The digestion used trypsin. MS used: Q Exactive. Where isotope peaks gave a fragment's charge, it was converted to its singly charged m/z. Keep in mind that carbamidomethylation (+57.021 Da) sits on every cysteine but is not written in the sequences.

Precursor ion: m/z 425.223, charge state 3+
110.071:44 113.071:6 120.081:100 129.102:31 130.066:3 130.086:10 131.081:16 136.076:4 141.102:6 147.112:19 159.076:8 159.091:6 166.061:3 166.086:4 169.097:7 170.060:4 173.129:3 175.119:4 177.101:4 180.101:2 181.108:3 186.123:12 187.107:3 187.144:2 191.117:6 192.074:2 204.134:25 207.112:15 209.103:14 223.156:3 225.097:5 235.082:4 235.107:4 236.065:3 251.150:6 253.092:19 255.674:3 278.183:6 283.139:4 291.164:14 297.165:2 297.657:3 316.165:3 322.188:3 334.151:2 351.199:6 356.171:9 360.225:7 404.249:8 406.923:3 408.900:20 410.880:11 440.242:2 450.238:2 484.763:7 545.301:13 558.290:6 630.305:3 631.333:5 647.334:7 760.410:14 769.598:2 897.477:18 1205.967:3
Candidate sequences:
1) ASFAHIQDLSGK (very strong)
Modifications: none
Formula: C56H88N16O18
Calculated mass: 1272.6463 Da
Bond coverage: 9 of 11
Observed mass: 1272.647 Da
Residues the ladder does not order: A1-S2, Q7-D8
Matched peaks:
147.112  y1
204.134  y2
291.164  y3
404.249  y4
647.334  y6
760.410  y7
897.477  y8
484.763  y9++
558.290  y10++
159.076  b2
129.102  y1-H2O
130.086  y1-NH3
186.123  y2-H2O
187.107  y2-NH3
630.305  y6-NH3
131.081  a2
181.108  int. AH-CO
207.112  int. SF-CO
209.103  int. AH
223.156  int. HI-CO
235.107  int. SF
251.150  int. HI
322.188  int. AHI
356.171  int. FAH
110.071  Imm-H
120.081  Imm-F